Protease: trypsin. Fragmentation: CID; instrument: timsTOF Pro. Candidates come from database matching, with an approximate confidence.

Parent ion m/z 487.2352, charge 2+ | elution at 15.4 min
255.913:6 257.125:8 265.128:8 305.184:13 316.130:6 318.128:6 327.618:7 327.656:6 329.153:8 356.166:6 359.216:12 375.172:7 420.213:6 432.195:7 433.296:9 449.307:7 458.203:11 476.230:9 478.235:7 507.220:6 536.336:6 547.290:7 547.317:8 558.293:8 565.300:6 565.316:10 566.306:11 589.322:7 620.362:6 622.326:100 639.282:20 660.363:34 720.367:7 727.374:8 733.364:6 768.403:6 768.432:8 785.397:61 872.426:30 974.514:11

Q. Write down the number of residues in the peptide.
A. Its length is 9 residues.

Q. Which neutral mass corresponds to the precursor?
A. 972.456 Da, obtained as 2 × (m/z − 1.00728).

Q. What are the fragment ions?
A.
* 305.184 = y3 +GTK
* 565.300 = y5 +PY
* 622.326 = y6 +G
* 785.397 = y7 +Y
* 872.426 = y8 +S
* 547.290 = y5-H2O
* 478.235 = precursor-H2O(2+)
* 375.172 = internal GPYG

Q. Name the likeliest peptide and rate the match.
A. TSYGPYGTK
Confidence: 0.99

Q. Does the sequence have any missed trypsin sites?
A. No site was missed.

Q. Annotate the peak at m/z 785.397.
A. m/z 785.397, ion y7, the last 7 residues (YGPYGTK), charge 1+.